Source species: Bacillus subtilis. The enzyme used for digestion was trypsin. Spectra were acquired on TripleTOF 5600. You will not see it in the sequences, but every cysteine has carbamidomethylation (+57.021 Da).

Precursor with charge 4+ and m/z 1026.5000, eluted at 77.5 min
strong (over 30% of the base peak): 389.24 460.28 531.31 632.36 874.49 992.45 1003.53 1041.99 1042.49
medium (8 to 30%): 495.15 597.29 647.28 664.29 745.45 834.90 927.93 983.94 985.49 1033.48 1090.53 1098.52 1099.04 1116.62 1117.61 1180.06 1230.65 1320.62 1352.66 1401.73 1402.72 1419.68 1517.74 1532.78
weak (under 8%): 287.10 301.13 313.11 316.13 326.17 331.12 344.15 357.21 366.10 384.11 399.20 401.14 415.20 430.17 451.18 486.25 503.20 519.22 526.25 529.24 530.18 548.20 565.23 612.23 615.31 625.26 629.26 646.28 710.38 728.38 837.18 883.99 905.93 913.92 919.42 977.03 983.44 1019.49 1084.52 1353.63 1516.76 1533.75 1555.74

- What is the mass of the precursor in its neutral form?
  Subtract 1.00728 from the m/z and multiply the result by 4: 4101.971 Da.

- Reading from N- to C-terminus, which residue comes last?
  Lysine (K)

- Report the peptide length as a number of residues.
  It has 35 residues.

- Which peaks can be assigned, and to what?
  287.10 int(DGN); 301.13 int(NW); 316.13 int(WE); 331.12 int(SEN); 344.15 int(VED); 357.21 int(LTAA); 389.24 y3; 399.20 int(GNNI); 401.14 int(DGNN); 415.20 int(WEV); 430.17 int(NWE); 451.18 b4; 460.28 y4; 529.24 int(NWEV); 531.31 y5; 548.20 b5-NH3; 565.23 b5; 632.36 y6; 646.28 b6-H2O; 647.28 b6-NH3; 664.29 b6; 745.45 y7; 834.90 b14²⁺; 874.49 y8; 919.42 b15-NH3²⁺; 927.93 b15²⁺; 983.44 b16-H2O²⁺; 983.94 b16-NH3²⁺; 992.45 b16²⁺; 1003.53 y9; 1033.48 b17-NH3²⁺; 1041.99 b17²⁺; 1042.49 b17²⁺ isotope; 1098.52 b18²⁺; 1116.62 y10; 1180.06 b19²⁺; 1230.65 y11; 1352.66 b11; 1401.73 y13; 1516.76 y14

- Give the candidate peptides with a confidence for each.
  1) SFSENVKQRFEAMNWEVLYVEDGNNIEELTAAIEK, confident

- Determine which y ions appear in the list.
  y3, y4, y5, y6, y7, y8, y9, y10, y11, y13 and y14.